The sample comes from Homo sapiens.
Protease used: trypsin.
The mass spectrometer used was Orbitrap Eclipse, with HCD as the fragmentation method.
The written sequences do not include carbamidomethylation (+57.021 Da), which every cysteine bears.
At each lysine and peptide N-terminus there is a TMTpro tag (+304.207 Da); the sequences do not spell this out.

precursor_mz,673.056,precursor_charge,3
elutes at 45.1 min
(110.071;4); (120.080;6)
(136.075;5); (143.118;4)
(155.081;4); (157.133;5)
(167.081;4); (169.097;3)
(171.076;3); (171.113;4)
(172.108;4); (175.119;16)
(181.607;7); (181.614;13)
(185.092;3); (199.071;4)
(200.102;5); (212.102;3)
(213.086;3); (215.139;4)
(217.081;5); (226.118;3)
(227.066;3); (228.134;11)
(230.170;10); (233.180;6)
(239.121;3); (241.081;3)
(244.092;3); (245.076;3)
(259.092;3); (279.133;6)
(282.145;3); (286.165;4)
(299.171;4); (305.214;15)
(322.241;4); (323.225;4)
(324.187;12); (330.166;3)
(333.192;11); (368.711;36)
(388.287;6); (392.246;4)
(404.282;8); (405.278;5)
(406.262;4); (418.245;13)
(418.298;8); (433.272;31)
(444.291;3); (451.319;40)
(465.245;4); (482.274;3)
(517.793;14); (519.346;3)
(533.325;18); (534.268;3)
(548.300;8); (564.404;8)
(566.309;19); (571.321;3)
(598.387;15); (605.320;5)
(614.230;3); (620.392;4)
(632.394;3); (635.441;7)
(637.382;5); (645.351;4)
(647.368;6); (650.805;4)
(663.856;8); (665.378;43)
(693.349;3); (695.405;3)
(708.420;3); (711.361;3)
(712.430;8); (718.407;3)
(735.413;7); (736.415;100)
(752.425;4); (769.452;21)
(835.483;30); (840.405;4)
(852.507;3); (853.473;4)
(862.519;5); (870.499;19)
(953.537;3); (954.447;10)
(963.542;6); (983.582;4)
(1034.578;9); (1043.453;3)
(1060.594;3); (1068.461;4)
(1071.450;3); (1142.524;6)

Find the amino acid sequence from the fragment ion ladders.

The precursor sits at m/z 673.056 with charge 3+, so the neutral mass is 2016.146 Da.

Beginning at water plus a proton (19.018), read the y ions from the C-terminus:
y1 451.319: +432.301 = K(+304.21)
y2 598.387: +147.068 = F
y3 712.430: +114.043 = N
y4 769.452: +57.022 = G
y5 870.499: +101.047 = T
y6 983.582: +113.083 = L/I
Intact peptide (MH+) less the final y ion: 1033.57 = a gap of unknown composition

Start at 1.007 (a proton) and follow the b series from the N-terminus:
b1 392.246: +391.239 = S with the terminal +304.21
b3 566.309: +174.063 = possibly S + S
b4 665.378: +99.069 = V
b5 736.415: +71.037 = A
b6 835.483: +99.068 = V
b7 963.542: +128.059 = Q
b8 1034.578: +71.036 = A

Sequence with mass gaps: S[174.063]VAVQALTGNFK. Leu and Ile weigh the same, so both are written L.

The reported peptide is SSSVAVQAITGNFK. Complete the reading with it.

The gap of 174.063 is SS, calculated 174.064.
The peptide's calculated mass is 2016.150 Da.

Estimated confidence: 99%
Annotated peaks:
y1	451.319
y2	598.387
y3	712.430
y4	769.452
y5	870.499
y6	983.582
b1	392.246
b3	566.309
b4	665.378
b5	736.415
b6	835.483
b7	963.542
b8	1034.578
y3-NH3	695.405
y4-NH3	752.425
y5-NH3	853.473
b3-H2O	548.300
b4-H2O	647.368
b5-H2O	718.407
a4	637.382
a5	708.420
internal-VA-CO	143.118
internal-VA	171.113
internal-QA-CO	172.108
internal-QA	200.102
internal-IT	215.139
internal-VQ	228.134
internal-AVQ	299.171
Imm-F	120.080
tag ion	305.214